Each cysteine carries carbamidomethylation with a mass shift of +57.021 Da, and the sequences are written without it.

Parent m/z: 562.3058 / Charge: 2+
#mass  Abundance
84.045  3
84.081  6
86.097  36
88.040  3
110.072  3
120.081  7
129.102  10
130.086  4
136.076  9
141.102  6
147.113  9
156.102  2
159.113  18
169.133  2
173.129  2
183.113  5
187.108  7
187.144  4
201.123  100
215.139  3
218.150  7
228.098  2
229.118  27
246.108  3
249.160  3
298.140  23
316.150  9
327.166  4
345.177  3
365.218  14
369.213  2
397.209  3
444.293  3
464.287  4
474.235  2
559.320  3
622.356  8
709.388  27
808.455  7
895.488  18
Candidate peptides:
  DLSVSGTVFAK - 99%
Modified residues: none
Molecular formula: C50H82N12O17
Mass error: +4.4 ppm
Bonds covered: 8 of 10
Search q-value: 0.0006
Taxon: Thermoclostridium stercorarium
Peak annotations: 84.081 -> immonium K-NH3 | 86.097 -> immonium L/I | 88.040 -> a1 | 120.081 -> immonium F | 129.102 -> y1-H2O | 130.086 -> y1-NH3 | 147.113 -> y1 | 159.113 -> internal SV-CO | 187.108 -> internal SV | 201.123 -> a2 | 218.150 -> y2 | 228.098 -> internal SGT-H2O | 229.118 -> b2 | 246.108 -> internal SGT | 298.140 -> b3-H2O | 316.150 -> b3 | 345.177 -> internal VSGT | 365.218 -> y3 | 397.209 -> b4-H2O | 464.287 -> y4 | 622.356 -> y6 | 709.388 -> y7 | 808.455 -> y8 | 895.488 -> y9

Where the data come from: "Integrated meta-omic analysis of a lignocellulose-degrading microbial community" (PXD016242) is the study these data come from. Protease for the digest: trypsin. Measured on Q Exactive (HCD).